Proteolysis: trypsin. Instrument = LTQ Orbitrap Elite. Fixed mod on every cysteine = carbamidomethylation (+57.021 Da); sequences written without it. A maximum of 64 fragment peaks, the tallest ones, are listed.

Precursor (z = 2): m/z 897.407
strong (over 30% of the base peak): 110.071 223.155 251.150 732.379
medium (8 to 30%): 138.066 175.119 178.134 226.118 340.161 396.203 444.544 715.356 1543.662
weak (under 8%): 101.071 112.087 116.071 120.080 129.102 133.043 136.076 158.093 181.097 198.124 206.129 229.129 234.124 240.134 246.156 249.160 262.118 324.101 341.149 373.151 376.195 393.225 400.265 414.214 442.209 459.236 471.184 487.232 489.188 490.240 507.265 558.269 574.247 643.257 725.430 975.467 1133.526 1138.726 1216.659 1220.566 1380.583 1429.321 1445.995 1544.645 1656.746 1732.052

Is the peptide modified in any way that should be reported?
None.

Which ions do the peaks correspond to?
175.119,y1 +R
246.156,y2 +A
393.225,y3 +F
507.265,y4 +N
732.379,y6 +PQ
975.467,y8 +QD
1133.526,y10 +GT
1220.566,y11 +S
1543.662,y13 +YC
1656.746,y14 +I
251.150,b2 +HI
414.214,b3 +Y
574.247,b4 +C
158.093,y1-NH3
229.129,y2-NH3
376.195,y3-NH3
490.240,y4-NH3
715.356,y6-NH3
558.269,y10-H2O++
396.203,b3-H2O
223.155,a2
198.124,internal PQ-CO
226.118,internal PQ
234.124,internal NF-CO
262.118,internal NF
324.101,internal YC
340.161,internal PQN
487.232,internal PQNF
101.071,immonium Q
110.071,immonium H
112.087,immonium R-NH3
120.080,immonium F
133.043,immonium C(cam)
136.076,immonium Y

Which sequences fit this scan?
HIYCSGTQDPQNFAR
Chance of being right: 0.99

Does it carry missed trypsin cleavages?
No, none.

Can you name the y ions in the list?
y1, y2, y3, y4, y6, y8, y10, y11, y13 and y14.

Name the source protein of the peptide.
Cystatin domain-containing protein (CSKR_110863, A0A8T1MS64, Clonorchis sinensis), residues 934 to 948.

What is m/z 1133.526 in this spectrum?
The peak at m/z 1133.526 is the ion y10, which here means the last 10 residues (GTQDPQNFAR), charge 1+.